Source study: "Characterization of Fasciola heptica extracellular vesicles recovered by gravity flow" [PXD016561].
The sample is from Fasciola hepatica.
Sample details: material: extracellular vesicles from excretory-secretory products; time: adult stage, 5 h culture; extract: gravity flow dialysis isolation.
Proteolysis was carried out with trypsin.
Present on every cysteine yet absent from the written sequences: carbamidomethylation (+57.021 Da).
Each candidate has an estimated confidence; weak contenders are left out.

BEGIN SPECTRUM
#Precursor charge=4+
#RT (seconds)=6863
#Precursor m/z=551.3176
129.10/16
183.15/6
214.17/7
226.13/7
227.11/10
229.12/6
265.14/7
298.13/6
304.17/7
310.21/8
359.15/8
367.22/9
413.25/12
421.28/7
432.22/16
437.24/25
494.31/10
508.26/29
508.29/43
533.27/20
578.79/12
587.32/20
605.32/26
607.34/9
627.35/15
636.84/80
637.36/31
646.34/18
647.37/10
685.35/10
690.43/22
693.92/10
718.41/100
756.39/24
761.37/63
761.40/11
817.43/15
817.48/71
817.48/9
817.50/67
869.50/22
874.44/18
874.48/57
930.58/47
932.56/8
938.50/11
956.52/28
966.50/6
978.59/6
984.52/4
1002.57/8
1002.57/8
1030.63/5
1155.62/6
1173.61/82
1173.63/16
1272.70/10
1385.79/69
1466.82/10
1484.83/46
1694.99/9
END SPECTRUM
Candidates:
1. APEPIPIVLVGNKIDLTQER: high, 99%
Calculated monoisotopic mass: 2201.2420 Da
Precursor error: -0.3 ppm
Matched intensity: 50%
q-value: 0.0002
Source protein: RAP1B member of RAS oncogene family (D915_000631, A0A4E0RNM1)
Residues: 130-149
Precursor neutral mass: 2201.241 Da
Stretches of unproven order: A1-E3, P4-I5, G11-N12, D15-L16, E19-R20
Fragment assignments:
internal-PE	227.11
b3	298.13
y2	304.17
internal-PIV	310.21
internal-GNKI	413.25
y3	432.22
internal-PEPI	437.24
y4	533.27
y10++	587.32
b6	605.32
y11++	636.84
b7	718.41
y6	761.37
b8	817.48
y7	874.48
b9	930.58
y8	1002.57
y10-H2O	1155.62
y10	1173.63
y11	1272.70
y12	1385.79
y13-H2O	1466.82
y13	1484.83
y15	1694.99